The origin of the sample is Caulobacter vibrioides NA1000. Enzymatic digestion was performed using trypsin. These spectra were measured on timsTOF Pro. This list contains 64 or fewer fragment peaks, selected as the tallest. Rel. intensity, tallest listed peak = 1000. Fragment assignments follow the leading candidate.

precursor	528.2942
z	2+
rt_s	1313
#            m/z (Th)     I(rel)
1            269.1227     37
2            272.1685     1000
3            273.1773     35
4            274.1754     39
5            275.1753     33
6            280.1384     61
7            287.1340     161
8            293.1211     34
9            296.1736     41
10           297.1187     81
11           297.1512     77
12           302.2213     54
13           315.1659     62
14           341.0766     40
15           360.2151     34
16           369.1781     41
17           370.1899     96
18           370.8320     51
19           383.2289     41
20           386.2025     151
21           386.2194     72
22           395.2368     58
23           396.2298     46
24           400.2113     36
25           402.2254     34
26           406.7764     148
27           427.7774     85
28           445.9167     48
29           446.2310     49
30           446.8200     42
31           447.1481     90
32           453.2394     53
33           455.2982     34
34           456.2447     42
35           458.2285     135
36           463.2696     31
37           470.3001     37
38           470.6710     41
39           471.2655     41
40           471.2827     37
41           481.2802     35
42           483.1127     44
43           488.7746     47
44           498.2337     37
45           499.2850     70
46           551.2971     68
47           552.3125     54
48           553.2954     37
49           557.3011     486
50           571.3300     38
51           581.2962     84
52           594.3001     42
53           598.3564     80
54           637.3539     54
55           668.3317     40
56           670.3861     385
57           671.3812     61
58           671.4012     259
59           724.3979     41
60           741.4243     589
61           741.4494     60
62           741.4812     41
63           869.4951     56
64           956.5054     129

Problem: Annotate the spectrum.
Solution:
272.17	y2
458.23	y4
557.30	y5
670.39	y6
741.42	y7
956.51	y9
315.17	b3
386.20	b4
499.29	b5
598.36	b6
724.40	y7-NH3
297.15	b3-H2O
369.18	b4-NH3
481.28	b5-H2O
269.12	int SQA-H2O
287.13	int SQA

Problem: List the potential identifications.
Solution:
#1 VSQALVADPR | 99%

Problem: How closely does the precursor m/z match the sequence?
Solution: Using the theoretical m/z of 528.2958, one obtains an error of -3.1 ppm.

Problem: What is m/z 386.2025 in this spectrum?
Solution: m/z 386.2025 corresponds to b4, i.e. the first 4 residues (VSQA), charge 1+.